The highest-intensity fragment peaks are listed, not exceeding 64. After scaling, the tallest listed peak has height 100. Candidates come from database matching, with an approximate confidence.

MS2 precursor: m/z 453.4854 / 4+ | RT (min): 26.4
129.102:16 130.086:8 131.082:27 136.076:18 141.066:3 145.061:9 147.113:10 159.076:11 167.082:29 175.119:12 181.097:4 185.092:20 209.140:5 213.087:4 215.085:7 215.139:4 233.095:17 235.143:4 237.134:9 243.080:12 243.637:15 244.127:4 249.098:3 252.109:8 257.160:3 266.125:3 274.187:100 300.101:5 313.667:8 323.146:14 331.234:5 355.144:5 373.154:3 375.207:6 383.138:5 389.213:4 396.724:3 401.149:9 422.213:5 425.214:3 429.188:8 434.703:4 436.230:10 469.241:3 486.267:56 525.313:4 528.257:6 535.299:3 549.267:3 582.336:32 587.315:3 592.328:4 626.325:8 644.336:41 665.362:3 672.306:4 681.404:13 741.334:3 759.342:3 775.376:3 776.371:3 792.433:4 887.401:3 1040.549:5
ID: SGVYQHVSGSQVGGHAIK, firm
Formula: C78H123N25O25
Calculated monoisotopic mass: 1809.9122 Da
Error: +0.2 ppm
From protein: Cathepsin B (CTSB, A0A671UU89)
Location: 263-280
Species: Sparus aurata
Measured neutral mass: 1809.912 Da
Marked peaks: 147.113: y_1, 331.234: y_3, 525.313: y_5, 582.336: y_6, 681.404: y_7, 1040.549: y_11, 145.061: b_2, 244.127: b_3, 672.306: b_6, 776.371: b_16^2+, 129.102: y_1-H2O, 130.086: y_1-NH3, 792.433: y_8-NH3, 396.724: y_8-NH3^2+, 136.076: imm. Y
Likely interfering peptide: EMGTPDVR, charge 2, m/z 452.71; its peaks: 175.119: y_1, 274.187: y_2, 389.213: y_3, 486.267: y_4, 587.315: y_5, 644.336: y_6, 775.376: y_7

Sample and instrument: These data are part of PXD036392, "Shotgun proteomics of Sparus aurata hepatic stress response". Sample organism: Sparus aurata. Sample details: material: liver; trial: overcrowding; time: 54 days. Protein digestion was performed with trypsin. Source instrument: Q Exactive.